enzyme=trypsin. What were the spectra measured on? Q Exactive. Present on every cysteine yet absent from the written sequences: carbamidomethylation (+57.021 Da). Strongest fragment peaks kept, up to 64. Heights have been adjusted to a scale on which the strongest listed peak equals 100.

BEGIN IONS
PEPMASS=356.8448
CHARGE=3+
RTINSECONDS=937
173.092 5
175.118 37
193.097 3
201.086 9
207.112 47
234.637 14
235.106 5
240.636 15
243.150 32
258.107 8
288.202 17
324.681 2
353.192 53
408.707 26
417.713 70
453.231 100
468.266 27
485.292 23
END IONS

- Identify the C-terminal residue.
  That is arginine (R).

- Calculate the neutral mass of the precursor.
  1067.513 Da [(m/z − 1.00728) × 3].

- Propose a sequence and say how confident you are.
  YAEGYPGRR
Chance of being right: 99%
Not ruled out: n/a

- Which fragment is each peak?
  453.231 [y8++], 417.713 [y7++], 353.192 [y6++], 207.112 [a2], 175.118 [y1], 243.150 [y4++], 468.266 [y4-NH3], 408.707 [y7-H2O++], 485.292 [y4], 234.637 [y4-NH3++], 201.086 [internal AE], 258.107 [internal AEG], 235.106 [b2], 173.092 [internal AE-CO], 324.681 [y5++]